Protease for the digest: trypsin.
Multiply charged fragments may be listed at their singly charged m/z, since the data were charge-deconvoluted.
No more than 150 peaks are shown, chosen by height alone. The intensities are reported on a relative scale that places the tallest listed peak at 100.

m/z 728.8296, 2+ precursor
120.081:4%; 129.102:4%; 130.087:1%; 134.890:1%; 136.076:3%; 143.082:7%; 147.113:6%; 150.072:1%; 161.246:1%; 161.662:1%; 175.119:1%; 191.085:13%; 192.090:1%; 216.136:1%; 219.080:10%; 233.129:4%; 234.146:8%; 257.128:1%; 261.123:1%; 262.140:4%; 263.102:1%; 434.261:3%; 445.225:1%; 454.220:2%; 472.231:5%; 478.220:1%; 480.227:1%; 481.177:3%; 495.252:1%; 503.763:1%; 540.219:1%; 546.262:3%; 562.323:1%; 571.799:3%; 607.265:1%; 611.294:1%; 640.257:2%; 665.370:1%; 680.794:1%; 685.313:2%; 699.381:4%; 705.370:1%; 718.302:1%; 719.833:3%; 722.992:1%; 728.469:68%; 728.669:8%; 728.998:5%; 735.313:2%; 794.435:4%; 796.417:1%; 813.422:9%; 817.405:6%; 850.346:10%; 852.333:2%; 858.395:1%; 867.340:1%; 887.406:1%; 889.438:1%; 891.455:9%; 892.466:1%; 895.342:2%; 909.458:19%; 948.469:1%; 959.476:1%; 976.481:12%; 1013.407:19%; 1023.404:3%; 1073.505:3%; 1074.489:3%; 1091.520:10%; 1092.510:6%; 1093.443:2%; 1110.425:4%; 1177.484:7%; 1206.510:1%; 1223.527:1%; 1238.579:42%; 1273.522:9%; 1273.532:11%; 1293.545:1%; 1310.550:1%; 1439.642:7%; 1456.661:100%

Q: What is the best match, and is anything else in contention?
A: SMFDYNHQSLSK
Estimated probability: 99%

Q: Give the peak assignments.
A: 1456.661 parent, 1238.579 y10, 191.085 a2, 976.481 y8, 219.080 b2, 1091.520 y9, 813.422 y7, 234.146 y2, 147.113 y1, 120.081 imm F, 129.102 y1-H2O, 699.381 y6, 1110.425 b9, 546.262 y9++, 136.076 imm Y, 719.833 parent-H2O++, 1074.489 y9-NH3, 1073.505 y9-H2O, 1023.404 b8, 481.177 b4, 434.261 y4, 685.313 y11++, 895.342 b7, 1223.527 b10, 562.323 y5, 1310.550 b11, 480.227 y8-NH3++, 216.136 y2-H2O, 130.087 y1-NH3, 192.090 a2 isotope